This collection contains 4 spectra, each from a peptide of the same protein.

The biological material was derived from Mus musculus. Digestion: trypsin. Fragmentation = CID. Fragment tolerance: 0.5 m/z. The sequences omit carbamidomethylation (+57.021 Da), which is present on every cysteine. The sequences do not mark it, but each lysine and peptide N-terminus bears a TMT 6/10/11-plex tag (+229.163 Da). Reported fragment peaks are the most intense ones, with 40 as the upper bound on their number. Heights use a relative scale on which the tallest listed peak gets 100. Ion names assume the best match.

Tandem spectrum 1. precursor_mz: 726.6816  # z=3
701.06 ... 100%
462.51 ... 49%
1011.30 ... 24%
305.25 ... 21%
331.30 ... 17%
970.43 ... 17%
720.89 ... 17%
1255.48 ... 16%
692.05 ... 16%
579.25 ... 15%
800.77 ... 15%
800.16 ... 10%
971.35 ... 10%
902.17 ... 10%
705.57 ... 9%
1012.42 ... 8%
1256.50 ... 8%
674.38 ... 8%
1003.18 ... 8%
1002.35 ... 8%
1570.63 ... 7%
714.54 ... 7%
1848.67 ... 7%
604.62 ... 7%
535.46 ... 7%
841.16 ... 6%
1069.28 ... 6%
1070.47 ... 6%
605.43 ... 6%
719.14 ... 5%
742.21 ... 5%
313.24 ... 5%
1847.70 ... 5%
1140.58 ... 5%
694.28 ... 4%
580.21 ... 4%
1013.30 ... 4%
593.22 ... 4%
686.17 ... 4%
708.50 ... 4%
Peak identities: 331.30 [y2], 305.25 [y4++], 462.51 [y7++], 604.62 [y10++], 800.77 [y13++], 579.25 [b3], 742.21 [b4], 841.16 [b5], 970.43 [b6], 1069.28 [b7], 535.46 [b7++], 1140.58 [b8], 1255.48 [b9], 1847.70 [b14], 1002.35 [b15++], 313.24 [y2-H2O], 720.89 [prec-H2O+++], 580.21 [b3 13C], 971.35 [b6 13C], 1256.50 [b9 13C], 1848.67 [b14 13C]
Proposed sequence: FSDYVEVADAQDYDRR, 99%

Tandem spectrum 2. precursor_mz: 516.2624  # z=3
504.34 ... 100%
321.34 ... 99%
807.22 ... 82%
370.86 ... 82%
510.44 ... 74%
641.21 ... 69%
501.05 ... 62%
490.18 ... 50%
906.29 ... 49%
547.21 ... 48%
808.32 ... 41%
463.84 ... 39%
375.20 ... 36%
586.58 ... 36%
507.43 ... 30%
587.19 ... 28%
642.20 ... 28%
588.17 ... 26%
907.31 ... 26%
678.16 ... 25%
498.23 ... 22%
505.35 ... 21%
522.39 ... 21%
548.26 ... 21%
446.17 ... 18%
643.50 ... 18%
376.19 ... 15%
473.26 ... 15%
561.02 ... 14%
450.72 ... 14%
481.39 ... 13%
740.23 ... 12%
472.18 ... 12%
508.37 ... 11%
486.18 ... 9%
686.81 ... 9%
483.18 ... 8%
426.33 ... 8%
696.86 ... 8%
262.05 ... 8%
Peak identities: 262.05 [y2], 375.20 [y3], 504.34 [y4], 641.21 [y5], 321.34 [y5++], 740.23 [y6], 370.86 [y6++], 501.05 [y8++], 547.21 [b3], 678.16 [b4], 807.22 [b5], 906.29 [b6], 522.39 [b7++], 586.58 [b8++], 643.50 [b9++], 686.81 [b10++], 486.18 [y4-H2O], 426.33 [y7-H2O++], 510.44 [prec-H2O+++], 505.35 [y4 13C], 548.26 [b3 13C], 642.20 [y5 13C], 808.32 [b5 13C], 907.31 [b6 13C]
Proposed sequence: STEMEVHELSR, 99%

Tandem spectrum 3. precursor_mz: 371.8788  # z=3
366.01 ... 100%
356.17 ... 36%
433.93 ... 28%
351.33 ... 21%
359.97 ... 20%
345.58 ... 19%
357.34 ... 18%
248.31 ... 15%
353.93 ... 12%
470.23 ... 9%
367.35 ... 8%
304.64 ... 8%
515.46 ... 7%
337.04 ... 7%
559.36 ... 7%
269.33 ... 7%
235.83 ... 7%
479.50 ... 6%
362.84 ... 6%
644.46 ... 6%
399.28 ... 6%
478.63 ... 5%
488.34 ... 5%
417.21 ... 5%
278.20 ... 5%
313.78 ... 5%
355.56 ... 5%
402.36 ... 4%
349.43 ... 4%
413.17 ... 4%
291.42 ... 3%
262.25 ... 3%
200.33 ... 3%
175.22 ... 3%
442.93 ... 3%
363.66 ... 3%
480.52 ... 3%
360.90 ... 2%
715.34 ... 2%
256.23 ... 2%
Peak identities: 175.22 [y1], 417.21 [y3], 488.34 [y4], 559.36 [y5], 367.35 [b1], 313.78 [b4++], 349.43 [b5++], 399.28 [y3-H2O], 304.64 [b4-H2O++], 470.23 [b7++ or y4-H2O], 366.01 [prec-H2O+++]
Proposed sequence: HTSAALER, 99%

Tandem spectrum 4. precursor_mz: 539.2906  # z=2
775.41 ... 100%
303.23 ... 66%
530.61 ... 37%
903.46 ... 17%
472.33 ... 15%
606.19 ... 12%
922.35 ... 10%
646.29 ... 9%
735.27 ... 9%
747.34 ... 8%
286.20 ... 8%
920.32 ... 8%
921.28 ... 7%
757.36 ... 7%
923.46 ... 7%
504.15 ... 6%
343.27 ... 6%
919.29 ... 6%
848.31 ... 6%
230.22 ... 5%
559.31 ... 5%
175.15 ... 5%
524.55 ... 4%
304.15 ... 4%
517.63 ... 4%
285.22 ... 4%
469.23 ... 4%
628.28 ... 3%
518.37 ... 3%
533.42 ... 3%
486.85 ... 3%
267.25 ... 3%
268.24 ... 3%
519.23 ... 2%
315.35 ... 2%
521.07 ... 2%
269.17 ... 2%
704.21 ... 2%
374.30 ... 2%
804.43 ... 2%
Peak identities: 175.15 [y1], 303.23 [y2], 606.19 [y5], 735.27 [y6], 343.27 [b1], 472.33 [b2], 559.31 [b3], 646.29 [b4], 775.41 [b5], 903.46 [b6], 285.22 [y2-H2O], 286.20 [y2-NH3], 628.28 [b4-H2O], 757.36 [b5-H2O], 315.35 [a1], 747.34 [a5], 530.61 [prec-H2O++]
Proposed sequence: LESSEQR, 99%

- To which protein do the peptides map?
  Phosphatase and actin regulator 1 (Phactr1, Q2M3X8).

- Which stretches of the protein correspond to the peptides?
  HTSAALER (135-142), LESSEQR (327-333), FSDYVEVADAQDYDRR (522-537), STEMEVHELSR (562-572).

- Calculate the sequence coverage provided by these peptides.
  7% of the protein: 42 of 580 residues.